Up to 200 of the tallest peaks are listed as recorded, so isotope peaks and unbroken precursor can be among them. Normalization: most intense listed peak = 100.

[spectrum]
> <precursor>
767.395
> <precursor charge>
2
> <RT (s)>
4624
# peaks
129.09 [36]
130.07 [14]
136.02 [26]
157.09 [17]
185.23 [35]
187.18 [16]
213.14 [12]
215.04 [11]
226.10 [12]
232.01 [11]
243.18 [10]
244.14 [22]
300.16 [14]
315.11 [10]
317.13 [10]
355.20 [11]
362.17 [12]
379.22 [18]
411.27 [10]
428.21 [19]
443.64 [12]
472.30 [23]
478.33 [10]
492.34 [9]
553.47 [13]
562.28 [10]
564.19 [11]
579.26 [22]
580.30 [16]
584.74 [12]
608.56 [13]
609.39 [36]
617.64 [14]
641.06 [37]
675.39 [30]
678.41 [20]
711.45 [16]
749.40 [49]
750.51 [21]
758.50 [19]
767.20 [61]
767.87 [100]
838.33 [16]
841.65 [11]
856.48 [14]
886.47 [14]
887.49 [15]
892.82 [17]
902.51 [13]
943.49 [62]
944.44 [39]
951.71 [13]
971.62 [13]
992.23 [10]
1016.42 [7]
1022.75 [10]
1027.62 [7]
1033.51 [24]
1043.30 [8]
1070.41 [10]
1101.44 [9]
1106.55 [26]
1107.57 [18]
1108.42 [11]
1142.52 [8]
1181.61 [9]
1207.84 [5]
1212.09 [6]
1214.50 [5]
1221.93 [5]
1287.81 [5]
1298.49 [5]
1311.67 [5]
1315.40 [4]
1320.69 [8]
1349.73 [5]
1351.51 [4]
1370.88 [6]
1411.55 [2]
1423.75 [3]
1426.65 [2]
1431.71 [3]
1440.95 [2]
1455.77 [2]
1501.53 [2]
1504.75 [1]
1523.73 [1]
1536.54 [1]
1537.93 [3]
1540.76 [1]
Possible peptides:
  LADQYGHAVSLFGR, 0.99
Elemental formula: C69H104N20O20
Monoisotopic mass: 1532.7736 Da
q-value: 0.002
Protein: acetyl-CoA carboxylase (LOC108715603, A0A1L8HZX3)
Location: 466-479
Protein's organism: Xenopus laevis
Precursor neutral mass: 1532.775 Da
Residues the ladder does not order: L1-A2, G13-R14
Peak identities: 136.02 Y immonium, 157.09 a2 or y1-H2O, 185.23 b2, 215.04 y2-NH3, 232.01 y2, 300.16 b3, 362.17 y3-NH3, 379.22 y3, 411.27 b4-NH3, 428.21 b4, 443.64 y8²⁺, 472.30 y9²⁺, 478.33 b9²⁺, 492.34 y4, 562.28 y5-NH3, 579.26 y5, 675.39 y12²⁺, 678.41 y6, 749.40 y7, 750.51 y7 isotope, 758.50 precursor-H2O²⁺, 838.33 b8-H2O, 856.48 b8, 886.47 y8, 943.49 y9, 944.44 y9 isotope, 1106.55 y10, 1107.57 y10 isotope, 1349.73 y12

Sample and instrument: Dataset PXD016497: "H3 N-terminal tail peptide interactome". This sample is of Xenopus laevis origin. Proteolysis: trypsin. Instrument: Orbitrap Fusion (fragmentation by HCD). MS2 resolution: low (0.5 m/z tolerance).